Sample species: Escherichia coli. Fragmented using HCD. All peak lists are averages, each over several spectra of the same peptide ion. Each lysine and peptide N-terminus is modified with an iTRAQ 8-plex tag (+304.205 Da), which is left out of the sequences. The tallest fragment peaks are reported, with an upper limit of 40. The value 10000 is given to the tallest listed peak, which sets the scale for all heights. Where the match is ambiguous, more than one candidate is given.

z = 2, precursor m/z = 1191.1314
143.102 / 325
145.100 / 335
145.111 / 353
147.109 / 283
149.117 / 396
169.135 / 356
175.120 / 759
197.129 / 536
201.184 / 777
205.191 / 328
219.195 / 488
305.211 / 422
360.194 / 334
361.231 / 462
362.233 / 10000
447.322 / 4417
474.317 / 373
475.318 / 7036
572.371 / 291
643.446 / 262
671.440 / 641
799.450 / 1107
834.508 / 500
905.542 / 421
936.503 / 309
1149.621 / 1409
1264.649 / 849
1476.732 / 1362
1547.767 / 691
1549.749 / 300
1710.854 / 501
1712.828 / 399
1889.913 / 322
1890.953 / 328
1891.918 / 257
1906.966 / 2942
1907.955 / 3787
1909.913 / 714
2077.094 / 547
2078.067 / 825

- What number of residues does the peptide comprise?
  Residue count: 18.

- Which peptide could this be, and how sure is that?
  GIPVYAPDN(deam)VNHPLWVER
Certainty: 0.95
Other possibilities: none found

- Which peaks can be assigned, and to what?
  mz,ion
169.135,int. PV-CO
175.120,y1
197.129,int. PV
305.211,intact tag
360.194,int. PVY
362.233,b1
447.322,a2
475.318,b2
572.371,b3
643.446,a4
671.440,b4
799.450,y6
834.508,b5
905.542,b6
936.503,y7
1149.621,y9
1264.649,y10
1476.732,y12
1547.767,y13
1710.854,y14
1889.913,y16-NH3
1906.966,y16
1907.955,y16 13C

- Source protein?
  Bifunctional polymyxin resistance protein ArnA (arnA, P77398), residues 53 to 70.

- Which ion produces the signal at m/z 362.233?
  The ion at m/z 362.233 is b1, corresponding to the first residue (G), charge 1+.

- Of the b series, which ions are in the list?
  b1, b2, b3, b4, b5 and b6.